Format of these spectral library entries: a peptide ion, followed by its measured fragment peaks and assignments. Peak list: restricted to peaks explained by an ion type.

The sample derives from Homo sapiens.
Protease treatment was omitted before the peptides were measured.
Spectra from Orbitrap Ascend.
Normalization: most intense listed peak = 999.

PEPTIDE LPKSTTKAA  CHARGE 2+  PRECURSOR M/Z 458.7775
161.093 47 y2
183.149 49 a2
211.145 38 b2
226.155 115 int(PK)
230.150 73 int(TK)
289.188 21 y3
339.239 18 b3
390.237 21 y4
405.248 56 b8-H2O(2+)
491.283 17 y5
560.308 18 y6-H2O
578.315 150 y6
628.368 47 b6
643.379 62 int(PKSTTK)
706.411 367 y7
756.468 44 b7
785.453 88 y8-H2O
803.463 999 y8
827.498 101 b8
916.553 506 precursor
ID confidence: confident